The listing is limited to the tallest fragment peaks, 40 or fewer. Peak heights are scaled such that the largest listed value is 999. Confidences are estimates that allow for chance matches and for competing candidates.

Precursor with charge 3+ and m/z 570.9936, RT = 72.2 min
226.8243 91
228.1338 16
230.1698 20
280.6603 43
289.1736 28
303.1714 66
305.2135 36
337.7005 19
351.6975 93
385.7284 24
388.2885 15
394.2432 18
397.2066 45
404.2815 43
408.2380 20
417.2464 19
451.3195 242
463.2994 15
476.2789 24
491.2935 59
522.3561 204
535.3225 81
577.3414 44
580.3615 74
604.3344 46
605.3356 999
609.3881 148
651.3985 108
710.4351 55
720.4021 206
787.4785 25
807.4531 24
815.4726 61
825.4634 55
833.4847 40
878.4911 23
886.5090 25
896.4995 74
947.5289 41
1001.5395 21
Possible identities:
* (+304.21)-WNPLADTSAK(+304.21) (99%)
Elemental formula: C65[13C]14H125N15[15N]4O22
Precursor error: -0.5 ppm
Matched intensity: 66%
Bond coverage: 8 of 9
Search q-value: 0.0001
Order taken from the database: P3-L4
Peak identities:
305.2135	intact tag
397.2066	int PLAD
451.3195	y(1)
463.2994	a(1)
491.2935	b(1)
522.3561	y(2)
577.3414	a(2)
605.3356	b(2)
609.3881	y(3)
710.4351	y(4)
787.4785	a(4)
807.4531	y(5)-H2O
815.4726	b(4)
825.4634	y(5)
878.4911	y(6)-H2O
886.5090	b(5)
896.4995	y(6)
1001.5395	b(6)

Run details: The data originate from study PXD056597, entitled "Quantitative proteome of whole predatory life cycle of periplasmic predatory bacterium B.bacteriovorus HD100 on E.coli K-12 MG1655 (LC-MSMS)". The material is from Bdellovibrio bacteriovorus HD100. Conditions of this sample: strain: HD100 and K-12 MG1655; material: cell pellet; genotype: wild type; medium: Ca/HEPES buffer. Proteins were subjected to digestion with trypsin. Run on Orbitrap Fusion Lumos.